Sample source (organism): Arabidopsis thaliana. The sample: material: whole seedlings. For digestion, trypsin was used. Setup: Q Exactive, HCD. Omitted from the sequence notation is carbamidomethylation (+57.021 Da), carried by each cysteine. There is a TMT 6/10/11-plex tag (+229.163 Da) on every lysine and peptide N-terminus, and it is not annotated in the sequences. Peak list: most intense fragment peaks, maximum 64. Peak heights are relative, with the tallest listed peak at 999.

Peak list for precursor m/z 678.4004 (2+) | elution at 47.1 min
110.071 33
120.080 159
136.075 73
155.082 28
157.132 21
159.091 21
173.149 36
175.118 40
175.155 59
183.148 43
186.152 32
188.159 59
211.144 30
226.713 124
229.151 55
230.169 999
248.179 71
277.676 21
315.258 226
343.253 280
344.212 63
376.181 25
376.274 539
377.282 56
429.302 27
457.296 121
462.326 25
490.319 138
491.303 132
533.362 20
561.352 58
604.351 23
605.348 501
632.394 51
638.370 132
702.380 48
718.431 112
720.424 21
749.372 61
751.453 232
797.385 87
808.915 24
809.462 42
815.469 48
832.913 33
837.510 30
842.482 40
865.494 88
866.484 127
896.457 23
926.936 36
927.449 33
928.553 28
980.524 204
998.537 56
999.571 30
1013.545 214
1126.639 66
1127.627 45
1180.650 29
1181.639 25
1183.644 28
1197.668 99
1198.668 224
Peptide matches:
* IFDLFDK (50%)
* LFDLFDK (50%)
Mass alone cannot separate the I and L versions.
Observed mass: 1354.786 Da
Annotated peaks, assuming the first: 376.27 [y1] | 491.30 [y2] | 638.37 [y3] | 751.45 [y4] | 866.48 [y5] | 1013.55 [y6] | 343.25 [b1] | 490.32 [b2] | 605.35 [b3] | 718.43 [b4] | 865.49 [b5] | 980.52 [b6] | 315.26 [a1] | 462.33 [a2] | 837.51 [a5] | 376.18 [int FDL] | 120.08 [immonium F] | 230.17 [intact tag] | 377.28 [y1 isotope]